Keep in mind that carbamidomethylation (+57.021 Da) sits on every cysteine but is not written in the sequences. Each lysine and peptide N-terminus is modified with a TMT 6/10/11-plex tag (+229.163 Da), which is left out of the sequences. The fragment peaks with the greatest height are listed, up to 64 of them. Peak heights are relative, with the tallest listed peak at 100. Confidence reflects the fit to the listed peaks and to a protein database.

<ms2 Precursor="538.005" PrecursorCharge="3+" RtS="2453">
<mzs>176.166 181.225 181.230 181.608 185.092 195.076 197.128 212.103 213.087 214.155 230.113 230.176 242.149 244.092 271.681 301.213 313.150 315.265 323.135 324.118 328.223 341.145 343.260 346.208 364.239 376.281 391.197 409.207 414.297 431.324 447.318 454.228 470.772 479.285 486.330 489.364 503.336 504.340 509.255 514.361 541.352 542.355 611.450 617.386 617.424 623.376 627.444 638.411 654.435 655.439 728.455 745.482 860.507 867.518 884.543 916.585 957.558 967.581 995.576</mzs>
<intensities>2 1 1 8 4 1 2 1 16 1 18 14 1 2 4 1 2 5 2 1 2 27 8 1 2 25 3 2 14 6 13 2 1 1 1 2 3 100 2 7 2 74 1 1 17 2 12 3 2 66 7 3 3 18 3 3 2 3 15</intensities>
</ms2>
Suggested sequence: IAQLPDQIGAK (0.99)
Backbone bonds with an ion: 10 of 10 | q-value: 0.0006 | Taxon: Escherichia coli | Observed mass: 1610.993 Da | Specificity: one end was not made by the enzyme | Stretches of unproven order: none
Identified fragments: 185.09 -> PD-CO internal, 213.09 -> PD internal, 244.09 -> DQ internal, 315.27 -> a1, 343.26 -> b1, 376.28 -> y1, 414.30 -> b2, 447.32 -> y2, 470.77 -> y7-NH3(2+), 479.29 -> y7(2+), 486.33 -> y3-H2O, 504.34 -> y3, 514.36 -> a3, 542.36 -> b3, 617.42 -> y4, 627.44 -> a4, 638.41 -> b4-NH3, 655.44 -> b4, 728.46 -> y5-NH3, 745.48 -> y5, 860.51 -> y6, 867.52 -> b6, 957.56 -> y7, 967.58 -> a7, 995.58 -> b7

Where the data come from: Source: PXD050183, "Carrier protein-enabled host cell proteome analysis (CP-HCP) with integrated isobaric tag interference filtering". This sample is of Escherichia coli origin. Experimental condition: strain: DH5-alpha; material: cell lysate digest; medium: LB broth. Proteolysis: trypsin. Instrument: Orbitrap Fusion, HCD.